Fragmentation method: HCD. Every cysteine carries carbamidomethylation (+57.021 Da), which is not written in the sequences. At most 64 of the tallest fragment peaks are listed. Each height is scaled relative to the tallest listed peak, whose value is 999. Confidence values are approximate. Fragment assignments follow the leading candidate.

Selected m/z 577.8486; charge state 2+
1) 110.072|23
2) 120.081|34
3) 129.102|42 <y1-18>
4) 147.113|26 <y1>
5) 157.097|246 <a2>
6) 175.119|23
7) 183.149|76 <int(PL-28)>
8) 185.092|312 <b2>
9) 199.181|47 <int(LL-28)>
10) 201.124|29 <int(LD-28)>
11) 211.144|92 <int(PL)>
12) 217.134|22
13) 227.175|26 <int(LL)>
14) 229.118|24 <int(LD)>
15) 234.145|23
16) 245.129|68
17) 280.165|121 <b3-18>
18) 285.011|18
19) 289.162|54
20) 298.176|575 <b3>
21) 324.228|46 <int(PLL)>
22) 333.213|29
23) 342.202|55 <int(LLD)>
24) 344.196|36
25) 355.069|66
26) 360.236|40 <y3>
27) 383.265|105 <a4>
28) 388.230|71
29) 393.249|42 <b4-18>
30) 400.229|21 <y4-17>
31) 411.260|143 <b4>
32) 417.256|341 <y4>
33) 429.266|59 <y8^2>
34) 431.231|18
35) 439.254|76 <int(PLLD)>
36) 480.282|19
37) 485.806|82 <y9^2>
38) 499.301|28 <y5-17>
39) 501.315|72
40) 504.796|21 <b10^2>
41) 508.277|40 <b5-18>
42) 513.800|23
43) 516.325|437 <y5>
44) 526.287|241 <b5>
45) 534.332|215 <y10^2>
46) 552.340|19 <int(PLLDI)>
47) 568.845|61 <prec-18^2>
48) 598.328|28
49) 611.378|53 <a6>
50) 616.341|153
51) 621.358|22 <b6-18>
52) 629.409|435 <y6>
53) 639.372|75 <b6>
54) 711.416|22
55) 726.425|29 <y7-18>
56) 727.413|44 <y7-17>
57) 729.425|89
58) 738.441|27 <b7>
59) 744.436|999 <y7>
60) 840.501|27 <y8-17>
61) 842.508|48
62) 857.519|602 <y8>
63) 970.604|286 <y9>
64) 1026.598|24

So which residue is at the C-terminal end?
K, that is, lysine.

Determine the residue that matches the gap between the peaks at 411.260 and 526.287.
Gap 115.027: aspartate (D), residue mass 115.027.

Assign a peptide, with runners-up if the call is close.
1) SPLLDIVGGRK (99%)

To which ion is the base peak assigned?
The ion observed at m/z 744.436 is y7. It represents the last 7 residues (DIVGGRK), charge 1+.